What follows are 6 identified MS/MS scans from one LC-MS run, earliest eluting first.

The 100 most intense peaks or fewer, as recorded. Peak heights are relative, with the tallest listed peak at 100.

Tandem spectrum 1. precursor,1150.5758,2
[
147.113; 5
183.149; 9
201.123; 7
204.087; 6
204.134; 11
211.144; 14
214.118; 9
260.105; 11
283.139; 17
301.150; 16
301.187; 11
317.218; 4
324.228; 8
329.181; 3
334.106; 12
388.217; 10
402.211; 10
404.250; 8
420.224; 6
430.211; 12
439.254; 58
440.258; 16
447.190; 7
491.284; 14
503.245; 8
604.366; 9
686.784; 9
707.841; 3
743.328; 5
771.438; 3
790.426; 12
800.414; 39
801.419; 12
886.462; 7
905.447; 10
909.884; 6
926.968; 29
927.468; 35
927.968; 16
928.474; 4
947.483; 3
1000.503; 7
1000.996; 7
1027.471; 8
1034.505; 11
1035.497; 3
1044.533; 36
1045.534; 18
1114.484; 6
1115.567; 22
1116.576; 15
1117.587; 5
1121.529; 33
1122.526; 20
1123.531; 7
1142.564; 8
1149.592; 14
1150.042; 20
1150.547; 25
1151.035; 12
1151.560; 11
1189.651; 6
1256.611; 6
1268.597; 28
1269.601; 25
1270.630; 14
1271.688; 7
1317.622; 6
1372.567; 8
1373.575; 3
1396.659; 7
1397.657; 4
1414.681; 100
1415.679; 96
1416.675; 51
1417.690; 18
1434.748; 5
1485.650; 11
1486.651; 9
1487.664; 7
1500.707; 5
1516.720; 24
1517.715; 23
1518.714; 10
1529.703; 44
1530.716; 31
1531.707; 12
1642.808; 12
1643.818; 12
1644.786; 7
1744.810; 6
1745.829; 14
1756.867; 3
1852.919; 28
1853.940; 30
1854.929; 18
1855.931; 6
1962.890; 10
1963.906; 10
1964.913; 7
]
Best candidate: VNSFPLLDPSDAPFPSLDSPGK - confident
Calculated mass: 2299.1372 Da
Assigned peaks:
y1 +K: 147.113
y2 +G: 204.134
y3 +P: 301.187
y4 +S: 388.217
y5 +D: 503.245
y8 +PSL: 800.414
y9 +F: 947.483
y10 +P: 1044.533
y11 +A: 1115.567
y13 +SD: 1317.622
y14 +P: 1414.681
y14++: 707.841
y15 +D: 1529.703
y16 +L: 1642.808
y18 +PL: 1852.919
y18++: 926.968
y19++ +F: 1000.503
b2 +VN: 214.118
b3 +S: 301.150
b7: 771.438
b8 +D: 886.462
b12: 1256.611
y14-H2O: 1396.659
b3-H2O: 283.139
b4-H2O: 430.211
internal PL-CO: 183.149
internal SL: 201.123
internal PL: 211.144
internal PLL: 324.228
internal PLLD: 439.254
internal PLLD iso1: 440.258
y8 iso1: 801.419
y18++ iso1: 927.468
y18++ iso2: 927.968
y18++ iso3: 928.474
y19++ iso1: 1000.996
y10 iso1: 1045.534
y11 iso1: 1116.576
y11 iso2: 1117.587
y14-H2O iso1: 1397.657
y14 iso1: 1415.679
y14 iso2: 1416.675
y14 iso3: 1417.690
y15 iso1: 1530.716
y15 iso2: 1531.707
y16 iso1: 1643.818

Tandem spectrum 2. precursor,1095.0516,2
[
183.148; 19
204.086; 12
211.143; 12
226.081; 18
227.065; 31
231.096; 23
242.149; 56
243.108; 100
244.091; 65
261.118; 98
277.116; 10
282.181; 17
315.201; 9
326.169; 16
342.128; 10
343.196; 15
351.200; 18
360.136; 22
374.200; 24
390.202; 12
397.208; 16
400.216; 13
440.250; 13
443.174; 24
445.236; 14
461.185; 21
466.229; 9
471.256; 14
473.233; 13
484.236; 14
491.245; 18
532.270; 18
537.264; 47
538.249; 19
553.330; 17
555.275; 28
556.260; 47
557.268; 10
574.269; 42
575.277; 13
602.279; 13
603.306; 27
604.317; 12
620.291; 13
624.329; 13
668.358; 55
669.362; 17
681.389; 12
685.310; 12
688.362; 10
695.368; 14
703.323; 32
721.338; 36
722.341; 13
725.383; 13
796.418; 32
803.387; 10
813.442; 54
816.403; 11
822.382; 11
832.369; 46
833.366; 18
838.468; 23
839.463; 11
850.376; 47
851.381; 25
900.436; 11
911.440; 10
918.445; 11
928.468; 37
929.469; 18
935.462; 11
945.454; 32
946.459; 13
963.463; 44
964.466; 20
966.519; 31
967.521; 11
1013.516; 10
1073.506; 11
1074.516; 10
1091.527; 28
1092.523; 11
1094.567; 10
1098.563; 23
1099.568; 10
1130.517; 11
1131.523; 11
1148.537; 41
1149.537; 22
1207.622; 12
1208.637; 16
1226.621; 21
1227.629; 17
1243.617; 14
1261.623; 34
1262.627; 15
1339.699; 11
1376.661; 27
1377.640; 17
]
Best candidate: TEETLFEIQGIDPIASAIQN - confident
Calculated mass: 2188.0899 Da
Assigned peaks:
y2 +QN: 261.118
y3 +I: 374.200
y4 +A: 445.236
y5 +S: 532.270
y6 +A: 603.306
y8 +PI: 813.442
y9 +D: 928.468
y11 +GI: 1098.563
y12 +Q: 1226.621
y13 +I: 1339.699
b2 +TE: 231.096
b3 +E: 360.136
b4 +T: 461.185
b5 +L: 574.269
b6 +F: 721.338
b7 +E: 850.376
b8 +I: 963.463
b9 +Q: 1091.527
b10 +G: 1148.537
b11 +I: 1261.623
b12 +D: 1376.661
y2-H2O: 243.108
y2-NH3: 244.091
y8-NH3: 796.418
y9-NH3: 911.440
b3-H2O: 342.128
b4-H2O: 443.174
b5-H2O: 556.260
b6-H2O: 703.323
b7-H2O: 832.369
b8-H2O: 945.454
b9-H2O: 1073.506
b10-H2O: 1130.517
b11-H2O: 1243.617
a7: 822.382
a8: 935.462
internal PI-CO: 183.148
internal PI: 211.143
internal IQ: 242.149
internal FE: 277.116
internal PIA: 282.181
internal IDP: 326.169
internal IASA: 343.196
internal LFE: 390.202
internal DPIA: 397.208
internal SAIQ: 400.216
internal PIASA: 440.250
internal ETLF: 491.245
internal PIASAI: 553.330
b5-H2O iso1: 557.268
b5 iso1: 575.277
b6 iso1: 722.341
b7-H2O iso1: 833.366
b7 iso1: 851.381
y9 iso1: 929.469
b8-H2O iso1: 946.459
b8 iso1: 964.466
b9-H2O iso1: 1074.516
b9 iso1: 1092.523
y11 iso1: 1099.568
b10-H2O iso1: 1131.523
b10 iso1: 1149.537
y12 iso1: 1227.629
b11 iso1: 1262.627

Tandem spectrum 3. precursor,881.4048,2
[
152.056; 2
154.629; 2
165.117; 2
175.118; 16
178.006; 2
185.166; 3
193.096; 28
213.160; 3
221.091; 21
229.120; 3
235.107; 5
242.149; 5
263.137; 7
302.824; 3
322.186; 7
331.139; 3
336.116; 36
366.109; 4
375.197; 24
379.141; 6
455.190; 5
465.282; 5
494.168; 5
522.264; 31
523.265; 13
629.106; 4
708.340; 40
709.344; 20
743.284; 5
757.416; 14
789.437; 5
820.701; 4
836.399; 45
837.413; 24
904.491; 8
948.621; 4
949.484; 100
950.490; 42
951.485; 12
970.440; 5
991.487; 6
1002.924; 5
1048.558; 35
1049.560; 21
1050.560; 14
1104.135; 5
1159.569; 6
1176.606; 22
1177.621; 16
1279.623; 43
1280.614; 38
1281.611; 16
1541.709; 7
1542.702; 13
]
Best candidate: YDFC(+57.02)QVLQWFAER - confident
Calculated mass: 1760.7981 Da
Assigned peaks:
y1 +R: 175.118
y3 +AE: 375.197
y4 +F: 522.264
y5 +W: 708.340
y6 +Q: 836.399
y7 +L: 949.484
y8 +V: 1048.558
y9 +Q: 1176.606
internal VL-CO: 185.166
internal VL: 213.160
internal LQ: 242.149
y4 iso1: 523.265
y5 iso1: 709.344
y7 iso1: 950.490
y7 iso2: 951.485
y8 iso1: 1049.560
y8 iso2: 1050.560

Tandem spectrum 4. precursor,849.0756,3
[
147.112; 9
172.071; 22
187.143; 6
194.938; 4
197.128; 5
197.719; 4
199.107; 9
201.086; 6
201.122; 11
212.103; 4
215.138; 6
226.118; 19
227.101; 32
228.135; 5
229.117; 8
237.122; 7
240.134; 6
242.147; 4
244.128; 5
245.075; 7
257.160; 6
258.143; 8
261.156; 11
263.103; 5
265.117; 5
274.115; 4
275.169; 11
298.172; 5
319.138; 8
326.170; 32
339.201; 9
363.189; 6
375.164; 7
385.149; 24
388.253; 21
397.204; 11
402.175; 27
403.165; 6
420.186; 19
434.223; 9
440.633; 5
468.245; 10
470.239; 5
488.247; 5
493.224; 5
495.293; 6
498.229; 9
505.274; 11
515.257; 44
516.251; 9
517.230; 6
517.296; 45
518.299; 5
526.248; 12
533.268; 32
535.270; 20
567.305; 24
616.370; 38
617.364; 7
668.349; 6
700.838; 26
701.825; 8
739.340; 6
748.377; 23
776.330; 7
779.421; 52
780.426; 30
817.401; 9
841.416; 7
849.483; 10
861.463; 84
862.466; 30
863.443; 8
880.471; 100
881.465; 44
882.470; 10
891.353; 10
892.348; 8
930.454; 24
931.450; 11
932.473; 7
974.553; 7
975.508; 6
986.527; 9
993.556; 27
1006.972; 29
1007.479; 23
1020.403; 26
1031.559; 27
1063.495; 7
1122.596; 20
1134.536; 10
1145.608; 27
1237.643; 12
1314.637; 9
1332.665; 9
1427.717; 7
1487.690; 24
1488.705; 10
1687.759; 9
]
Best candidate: NFTLPEVAEC(+57.02)FDEITYVELQK - confident
Calculated mass: 2544.2094 Da
Assigned peaks:
y1 +K: 147.112
y2 +Q: 275.169
y3 +L: 388.253
y4 +E: 517.296
y6 +YV: 779.421
y7 +T: 880.471
y8 +I: 993.556
y9 +E: 1122.596
y2-H2O: 257.160
y2-NH3: 258.143
y7-NH3: 863.443
internal PEV: 326.170
internal PEVA: 397.204
internal TYVE: 493.224
internal PEVAE: 526.248
y4 iso1: 518.299
y6 iso1: 780.426

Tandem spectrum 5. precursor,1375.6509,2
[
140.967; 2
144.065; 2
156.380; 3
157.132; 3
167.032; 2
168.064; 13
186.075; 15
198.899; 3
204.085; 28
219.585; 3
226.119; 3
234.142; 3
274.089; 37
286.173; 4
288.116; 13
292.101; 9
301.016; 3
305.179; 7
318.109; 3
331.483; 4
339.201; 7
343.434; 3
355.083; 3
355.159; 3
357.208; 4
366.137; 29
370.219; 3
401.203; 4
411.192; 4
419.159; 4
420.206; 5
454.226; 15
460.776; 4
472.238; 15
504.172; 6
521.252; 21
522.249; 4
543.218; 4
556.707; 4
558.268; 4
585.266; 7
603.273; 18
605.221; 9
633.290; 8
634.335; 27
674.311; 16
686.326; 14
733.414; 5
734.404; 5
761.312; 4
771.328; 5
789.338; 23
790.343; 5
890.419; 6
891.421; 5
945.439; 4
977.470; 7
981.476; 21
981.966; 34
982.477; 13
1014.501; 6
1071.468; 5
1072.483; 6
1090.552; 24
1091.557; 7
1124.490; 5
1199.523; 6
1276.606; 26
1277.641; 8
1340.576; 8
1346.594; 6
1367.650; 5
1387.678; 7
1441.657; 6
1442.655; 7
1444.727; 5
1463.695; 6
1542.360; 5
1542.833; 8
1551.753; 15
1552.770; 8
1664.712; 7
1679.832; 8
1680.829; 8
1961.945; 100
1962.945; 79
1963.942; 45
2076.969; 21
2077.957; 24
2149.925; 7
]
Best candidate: ALTADMADPGQQFQWLEDVLTDASK - confident
Calculated mass: 2749.2905 Da
Assigned peaks:
y2 +SK: 234.142
y3 +A: 305.179
y4 +D: 420.206
y5 +T: 521.252
y6 +L: 634.335
y9 +EDV: 977.470
y10 +L: 1090.552
y13 +FQW: 1551.753
y17: 1961.945
y17++: 981.476
y18 +D: 2076.969
b3 +ALT: 286.173
b4 +A: 357.208
b5 +D: 472.238
b6 +M: 603.273
b7 +A: 674.311
b8 +D: 789.338
b11 +PGQ: 1071.468
b12 +Q: 1199.523
b13 +F: 1346.594
b4-H2O: 339.201
b5-H2O: 454.226
b6-H2O: 585.266
b8-H2O: 771.328
a2: 157.132
internal TAD: 288.116
internal ADM: 318.109
internal PGQQ: 411.192
internal TADM: 419.159
b8 iso1: 790.343
y10 iso1: 1091.557
y17 iso1: 1962.945
y17 iso2: 1963.942
y18 iso1: 2077.957

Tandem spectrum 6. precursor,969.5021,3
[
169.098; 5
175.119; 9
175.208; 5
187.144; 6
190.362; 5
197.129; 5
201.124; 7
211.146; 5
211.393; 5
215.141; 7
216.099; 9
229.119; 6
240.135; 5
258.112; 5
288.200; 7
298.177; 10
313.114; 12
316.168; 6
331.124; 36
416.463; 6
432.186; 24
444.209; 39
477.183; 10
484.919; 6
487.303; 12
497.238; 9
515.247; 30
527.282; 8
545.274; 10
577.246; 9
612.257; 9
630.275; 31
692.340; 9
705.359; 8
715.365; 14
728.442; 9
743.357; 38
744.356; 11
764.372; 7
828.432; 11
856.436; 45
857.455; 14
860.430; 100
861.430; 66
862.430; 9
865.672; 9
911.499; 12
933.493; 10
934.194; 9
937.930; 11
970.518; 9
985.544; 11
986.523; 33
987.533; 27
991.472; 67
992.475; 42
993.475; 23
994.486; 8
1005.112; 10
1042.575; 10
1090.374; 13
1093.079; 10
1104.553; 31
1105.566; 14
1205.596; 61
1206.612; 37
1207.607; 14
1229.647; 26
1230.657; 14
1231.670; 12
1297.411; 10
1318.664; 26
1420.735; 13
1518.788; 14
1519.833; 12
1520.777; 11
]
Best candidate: DSQIADILSTSGTVVTITIMPAFIFEH - confident
Calculated mass: 2905.4783 Da
Assigned peaks:
y3 +FEH: 432.186
y4 +I: 545.274
y5 +F: 692.340
y7 +PA: 860.430
y8 +M: 991.472
y9 +I: 1104.553
y10 +T: 1205.596
y13 +VTI: 1518.788
b3 +DSQ: 331.124
b4 +I: 444.209
b5 +A: 515.247
b6 +D: 630.275
b7 +I: 743.357
b8 +L: 856.436
b3-H2O: 313.114
b5-H2O: 497.238
b6-H2O: 612.257
a7: 715.365
internal PA: 169.098
internal TI-CO: 187.144
internal TI-H2O: 197.129
internal LS: 201.124
internal TI: 215.141
internal SQ: 216.099
internal DI: 229.119
internal PAF: 316.168
internal PAFIFE: 705.359
b7 iso1: 744.356
y7 iso1: 861.430
y7 iso2: 862.430
y8 iso1: 992.475
y8 iso2: 993.475
y8 iso3: 994.486
y9 iso1: 1105.566

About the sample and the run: The biological source of the sample is Homo sapiens. Virotrap traps protein complexes inside HIV-1 GAG-based virus-like particles released from HEK293T cells, avoiding cell lysis. Particles were purified and analysed by LC-MS/MS for several GAG-bait fusions (A20 with and without TNF, FADD, MYD88, NEMO, RNF41, TANK) against 19 unrelated control experiments. Small-molecule targets were also trapped using a GAG-eDHFR bait with methotrexate-linked simvastatin, tamoxifen or reversine versus DMSO. HEK293T cells expressing GAG-bait fusions plus VSV-G and tagged VSV-G; released virus-like particles purified by single-step antibody capture; proteins digested and analysed by LC-MS/MS on a Q Exactive. Recorded for this sample: strain: HEK293T; material: virus-like particles; genotype: GAG-TANK bait. Precursors were fragmented using HCD.